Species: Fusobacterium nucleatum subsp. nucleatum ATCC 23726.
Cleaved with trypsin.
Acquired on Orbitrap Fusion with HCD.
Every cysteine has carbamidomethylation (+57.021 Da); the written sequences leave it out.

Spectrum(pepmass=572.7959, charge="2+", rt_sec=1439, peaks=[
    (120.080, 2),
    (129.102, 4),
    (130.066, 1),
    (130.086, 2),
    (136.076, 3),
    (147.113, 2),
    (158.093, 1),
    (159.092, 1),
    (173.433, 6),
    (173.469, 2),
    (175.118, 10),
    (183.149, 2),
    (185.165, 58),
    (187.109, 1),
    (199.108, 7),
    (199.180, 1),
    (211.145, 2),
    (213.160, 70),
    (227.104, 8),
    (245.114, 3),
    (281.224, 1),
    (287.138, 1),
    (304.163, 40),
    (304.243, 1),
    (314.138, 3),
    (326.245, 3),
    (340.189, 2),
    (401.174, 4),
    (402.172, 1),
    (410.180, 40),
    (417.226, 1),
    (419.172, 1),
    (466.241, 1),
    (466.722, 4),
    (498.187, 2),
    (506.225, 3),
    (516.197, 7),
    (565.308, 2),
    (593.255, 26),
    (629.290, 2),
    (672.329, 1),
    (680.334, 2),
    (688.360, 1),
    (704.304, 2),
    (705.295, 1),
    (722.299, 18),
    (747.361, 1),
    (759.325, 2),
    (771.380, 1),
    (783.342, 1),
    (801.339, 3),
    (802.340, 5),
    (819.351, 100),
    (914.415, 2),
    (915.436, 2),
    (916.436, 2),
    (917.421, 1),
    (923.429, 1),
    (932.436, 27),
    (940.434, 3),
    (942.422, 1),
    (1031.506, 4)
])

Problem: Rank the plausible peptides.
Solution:
1) IVLPESSDER | confident

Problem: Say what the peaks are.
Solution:
| m/z | ion |
|---|---|
| 175.118 | y1 +R |
| 304.163 | y2 +E |
| 506.225 | y4 +SD |
| 593.255 | y5 +S |
| 722.299 | y6 +E |
| 819.351 | y7 +P |
| 410.180 | y7++ |
| 932.436 | y8 +L |
| 466.722 | y8++ |
| 1031.506 | y9 +V |
| 213.160 | b2 +IV |
| 326.245 | b3 +L |
| 158.093 | y1-NH3 |
| 287.138 | y2-NH3 |
| 801.339 | y7-H2O |
| 185.165 | a2 |
| 183.149 | internal LP-CO |
| 199.108 | internal PE-CO |
| 211.145 | internal LP |
| 227.104 | internal PE |
| 314.138 | internal PES |
| 340.189 | internal LPE |
| 516.197 | internal PESSD |

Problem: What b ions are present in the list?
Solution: b2 and b3.

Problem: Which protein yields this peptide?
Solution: Phosphate acetyltransferase (pta, D5RD20), residues 18 to 27.

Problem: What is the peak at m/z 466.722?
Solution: The ion at m/z 466.722 is y8++, corresponding to the last 8 residues (LPESSDER), charge 2+.